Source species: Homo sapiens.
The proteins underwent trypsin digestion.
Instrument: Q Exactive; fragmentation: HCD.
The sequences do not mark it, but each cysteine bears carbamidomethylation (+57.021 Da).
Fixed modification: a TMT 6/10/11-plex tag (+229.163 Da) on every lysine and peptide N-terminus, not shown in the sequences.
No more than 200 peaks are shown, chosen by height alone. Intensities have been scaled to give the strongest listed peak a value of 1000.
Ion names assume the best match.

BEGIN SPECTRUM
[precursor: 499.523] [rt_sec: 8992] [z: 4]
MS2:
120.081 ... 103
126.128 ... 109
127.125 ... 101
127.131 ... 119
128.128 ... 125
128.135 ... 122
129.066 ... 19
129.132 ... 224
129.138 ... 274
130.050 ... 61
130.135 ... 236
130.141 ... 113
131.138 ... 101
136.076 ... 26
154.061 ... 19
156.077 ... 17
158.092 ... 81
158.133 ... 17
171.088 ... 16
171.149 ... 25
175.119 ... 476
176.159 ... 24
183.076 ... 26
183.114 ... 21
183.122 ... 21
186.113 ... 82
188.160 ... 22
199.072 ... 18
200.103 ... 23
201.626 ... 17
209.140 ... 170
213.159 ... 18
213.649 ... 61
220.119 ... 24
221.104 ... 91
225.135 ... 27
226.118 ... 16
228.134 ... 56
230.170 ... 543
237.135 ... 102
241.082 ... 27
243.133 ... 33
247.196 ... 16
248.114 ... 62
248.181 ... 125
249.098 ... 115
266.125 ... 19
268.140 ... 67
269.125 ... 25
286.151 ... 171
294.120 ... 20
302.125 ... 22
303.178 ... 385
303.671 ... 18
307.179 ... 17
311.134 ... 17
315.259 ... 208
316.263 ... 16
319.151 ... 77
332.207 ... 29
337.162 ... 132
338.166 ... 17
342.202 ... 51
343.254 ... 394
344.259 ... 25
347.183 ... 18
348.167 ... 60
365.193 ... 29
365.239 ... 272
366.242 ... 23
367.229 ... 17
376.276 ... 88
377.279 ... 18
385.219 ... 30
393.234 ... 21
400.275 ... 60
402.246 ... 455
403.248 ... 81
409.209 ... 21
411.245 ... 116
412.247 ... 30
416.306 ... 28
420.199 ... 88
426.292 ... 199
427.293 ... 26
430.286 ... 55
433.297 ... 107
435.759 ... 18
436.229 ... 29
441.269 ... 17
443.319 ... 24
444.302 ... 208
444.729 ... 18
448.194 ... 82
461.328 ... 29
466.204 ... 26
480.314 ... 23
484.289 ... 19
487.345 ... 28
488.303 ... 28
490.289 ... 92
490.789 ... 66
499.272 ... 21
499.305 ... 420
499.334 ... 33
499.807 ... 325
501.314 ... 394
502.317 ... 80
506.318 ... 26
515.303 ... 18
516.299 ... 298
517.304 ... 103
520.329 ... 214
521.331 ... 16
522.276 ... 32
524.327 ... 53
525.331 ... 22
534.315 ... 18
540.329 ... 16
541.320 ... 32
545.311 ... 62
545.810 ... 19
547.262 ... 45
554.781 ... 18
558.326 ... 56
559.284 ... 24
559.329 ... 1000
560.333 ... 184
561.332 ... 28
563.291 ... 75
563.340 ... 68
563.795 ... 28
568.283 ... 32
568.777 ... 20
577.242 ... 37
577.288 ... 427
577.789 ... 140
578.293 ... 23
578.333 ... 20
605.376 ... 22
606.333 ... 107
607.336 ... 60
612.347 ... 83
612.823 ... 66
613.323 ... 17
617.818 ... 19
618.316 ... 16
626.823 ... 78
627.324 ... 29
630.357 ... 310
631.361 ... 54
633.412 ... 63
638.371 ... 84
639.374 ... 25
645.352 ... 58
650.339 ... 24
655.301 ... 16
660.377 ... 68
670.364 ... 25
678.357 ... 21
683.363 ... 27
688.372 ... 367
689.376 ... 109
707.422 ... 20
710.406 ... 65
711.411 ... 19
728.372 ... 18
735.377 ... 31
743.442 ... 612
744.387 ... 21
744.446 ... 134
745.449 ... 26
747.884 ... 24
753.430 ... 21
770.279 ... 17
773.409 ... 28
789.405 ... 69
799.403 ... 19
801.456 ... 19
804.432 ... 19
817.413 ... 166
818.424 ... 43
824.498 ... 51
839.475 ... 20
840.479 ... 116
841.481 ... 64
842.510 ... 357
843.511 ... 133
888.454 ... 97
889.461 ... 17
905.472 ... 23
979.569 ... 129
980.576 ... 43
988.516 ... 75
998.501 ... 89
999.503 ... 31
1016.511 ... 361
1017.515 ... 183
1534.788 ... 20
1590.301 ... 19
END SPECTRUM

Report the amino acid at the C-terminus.
Arginine (R).

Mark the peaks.
175.12: y1 +R, 303.18: y2 +Q, 402.25: y3 +V, 201.63: y3^2, 501.31: y4 +V, 630.36: y5 +E, 743.44: y6 +L, 842.51: y7 +V, 979.57: y8 +H, 490.29: y8^2, 343.25: b1 +L, 444.30: b2 +T, 559.33: b3 +D, 688.37: b4 +E, 817.41: b5 +E, 888.45: b6 +A, 1016.51: b7 +Q, 577.29: b8^2 +H, 626.82: b9^2 +V, 683.36: b10^2 +L, 747.88: b11^2 +E, 158.09: y1-NH3, 286.15: y2-NH3, 385.22: y3-NH3, 484.29: y4-NH3, 612.35: y5-H2O, 824.50: y7-H2O, 545.31: y9-H2O^2, 645.35: y11-H2O^2, 426.29: b2-H2O, 541.32: b3-H2O, 670.36: b4-H2O, 799.40: b5-H2O, 998.50: b7-H2O, 568.28: b8-H2O^2, 568.78: b8-NH3^2, 617.82: b9-H2O^2, 315.26: a1, 416.31: a2, 660.38: a4, 988.52: a7, 200.10: internal AQ, 209.14: internal HV-CO, 213.16: internal VL, 228.13: internal VQ, 237.14: internal HV, 243.13: internal LE, 266.13: internal QH, 337.16: internal AQH, 342.20: internal VLE, 365.19: internal QHV, 436.23: internal AQHV, 441.27: internal VLEV, 466.20: internal EAQH, 230.17: cleaved tag, 126.13: tag reporter, 127.13: tag reporter, 127.13: tag reporter, 128.13: tag reporter, 128.14: tag reporter, 129.13: tag reporter, 129.14: tag reporter, 130.14: tag reporter, 130.14: tag reporter, 131.14: tag reporter, 316.26: a1 iso1, 338.17: internal AQH iso1, 344.26: b1 iso1, 403.25: y3 iso1, 427.29: b2-H2O iso1, 490.79: y8^2 iso1, 502.32: y4 iso1, 545.81: y9-H2O^2 iso1, 560.33: b3 iso1, 561.33: b3 iso2, 577.79: b8^2 iso1, 578.29: b8^2 iso2, 618.32: b9-H2O^2 iso1, 627.32: b9^2 iso1, 631.36: y5 iso1, 689.38: b4 iso1, 744.45: y6 iso1, 745.45: y6 iso2, 843.51: y7 iso1, 889.46: b6 iso1, 980.58: y8 iso1, 999.50: b7-H2O iso1, 1017.52: b7 iso1

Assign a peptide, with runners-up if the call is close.
LTDEEAQHVLEVVQR 99%

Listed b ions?
b1, b2, b3, b4, b5, b6, b7, b8, b9, b10 and b11.